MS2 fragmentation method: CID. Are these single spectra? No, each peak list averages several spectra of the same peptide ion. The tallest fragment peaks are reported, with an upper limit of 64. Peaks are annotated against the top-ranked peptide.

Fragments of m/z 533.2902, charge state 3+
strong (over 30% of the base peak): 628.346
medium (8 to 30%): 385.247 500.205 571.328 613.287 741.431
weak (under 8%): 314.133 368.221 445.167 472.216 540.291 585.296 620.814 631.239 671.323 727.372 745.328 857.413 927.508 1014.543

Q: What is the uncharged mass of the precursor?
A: Multiplying (m/z − 1.00728) by 3 gives a neutral mass of 1596.849 Da.

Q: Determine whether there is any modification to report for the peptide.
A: No reportable modification.

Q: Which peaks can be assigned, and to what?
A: 385.247 -> y3 +PLR, 571.328 -> y4 +W, 628.346 -> y5 +G, 741.431 -> y6 +I, 927.508 -> y7 +W, 1014.543 -> y8 +S, 620.814 -> y10(2+) +PE, 671.323 -> b6, 857.413 -> b7 +W, 368.221 -> y3-NH3, 314.133 -> internal-PES, 445.167 -> internal-MPES, 500.205 -> internal-PESW, 613.287 -> internal-PESWI

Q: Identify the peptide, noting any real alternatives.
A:
* ILMPESWIGWPLR: firm

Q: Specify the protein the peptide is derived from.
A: NAD(P)H-quinone oxidoreductase subunit J, chloroplastic (ndhJ, P19124), residues 132 to 144.

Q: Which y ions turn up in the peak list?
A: y3, y4, y5, y6, y7, y8 and y10.

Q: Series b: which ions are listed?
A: b6 and b7.